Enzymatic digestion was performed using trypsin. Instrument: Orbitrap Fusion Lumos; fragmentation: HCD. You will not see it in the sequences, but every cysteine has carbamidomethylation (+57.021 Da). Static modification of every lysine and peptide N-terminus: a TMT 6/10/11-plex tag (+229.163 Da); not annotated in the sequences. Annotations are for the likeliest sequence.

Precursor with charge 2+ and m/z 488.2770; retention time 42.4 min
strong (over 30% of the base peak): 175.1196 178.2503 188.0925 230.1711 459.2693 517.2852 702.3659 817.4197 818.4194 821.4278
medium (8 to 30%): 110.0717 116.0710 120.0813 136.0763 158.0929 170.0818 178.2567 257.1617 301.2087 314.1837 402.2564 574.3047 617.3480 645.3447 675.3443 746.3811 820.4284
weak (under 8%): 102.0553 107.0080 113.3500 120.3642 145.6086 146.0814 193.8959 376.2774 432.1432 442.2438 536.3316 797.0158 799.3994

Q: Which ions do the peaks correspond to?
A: 175.1196: y1+ +R | 459.2693: y5+ | 675.3443: y7+ +TD | 301.2087: b1+ +A | 402.2564: b2+ +T | 517.2852: b3+ +D | 574.3047: b4+ +G | 645.3447: b5+ +A | 702.3659: b6+ +G | 158.0929: y1-NH3+ | 257.1617: y2-NH3+ | 314.1837: y3-NH3+ | 442.2438: y5-NH3+ | 617.3480: a5+ | 230.1711: whole tag

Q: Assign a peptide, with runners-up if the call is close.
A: ATDGAGVR (0.99)

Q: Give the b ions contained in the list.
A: b1, b2, b3, b4, b5 and b6.

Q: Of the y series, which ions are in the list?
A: y1, y5 and y7.

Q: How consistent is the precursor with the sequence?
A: The calculated m/z equals 488.2747; accordingly, the error equals +4.8 ppm.

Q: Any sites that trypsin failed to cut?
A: No missed cleavages.